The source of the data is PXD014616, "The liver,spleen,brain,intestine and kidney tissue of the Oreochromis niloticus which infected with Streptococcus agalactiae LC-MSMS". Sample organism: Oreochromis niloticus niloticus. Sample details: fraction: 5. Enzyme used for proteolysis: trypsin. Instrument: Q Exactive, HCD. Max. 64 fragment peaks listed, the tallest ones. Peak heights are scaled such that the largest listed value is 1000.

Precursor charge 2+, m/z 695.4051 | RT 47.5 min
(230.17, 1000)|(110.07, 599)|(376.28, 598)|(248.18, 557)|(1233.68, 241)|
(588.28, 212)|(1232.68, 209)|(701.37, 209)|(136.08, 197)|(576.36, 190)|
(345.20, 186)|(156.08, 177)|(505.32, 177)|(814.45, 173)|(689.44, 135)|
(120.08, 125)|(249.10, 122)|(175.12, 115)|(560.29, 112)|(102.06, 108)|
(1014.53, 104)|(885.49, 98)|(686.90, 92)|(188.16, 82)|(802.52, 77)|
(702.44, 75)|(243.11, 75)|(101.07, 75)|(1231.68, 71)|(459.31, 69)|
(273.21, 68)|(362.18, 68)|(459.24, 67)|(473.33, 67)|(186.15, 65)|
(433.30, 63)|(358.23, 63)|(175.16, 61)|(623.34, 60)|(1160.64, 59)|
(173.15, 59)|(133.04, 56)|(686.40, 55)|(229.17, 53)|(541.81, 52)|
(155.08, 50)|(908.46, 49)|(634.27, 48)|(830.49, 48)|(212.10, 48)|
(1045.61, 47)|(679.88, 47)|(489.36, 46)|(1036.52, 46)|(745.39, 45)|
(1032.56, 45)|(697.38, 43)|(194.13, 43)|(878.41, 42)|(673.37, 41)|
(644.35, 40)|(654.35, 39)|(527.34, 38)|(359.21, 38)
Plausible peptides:
- (+229.16)-DNELLAEK(+229.16), probability 99%
PTMs: a TMT 6/10/11-plex tag on the N-terminus and a TMT 6/10/11-plex tag on K8 | Calculated mass: 1388.7917 Da | Bonds covered: 7 of 7 | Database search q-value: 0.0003 | Source protein: Structural maintenance of chromosomes protein 5 (smc5, A0A669DNZ1)
Assignments: immonium E 102.06, intact tag 230.17, b1 345.20, y1 376.28, b2 459.24, y2 505.32, a3 560.29, y3 576.36, b3 588.28, a4 673.37, precursor-H2O++ 686.40, precursor-NH3++ 686.90, y4 689.44, b4 701.37, y5 802.52, b5 814.45, b6 885.49, b7 1014.53, y7 1045.61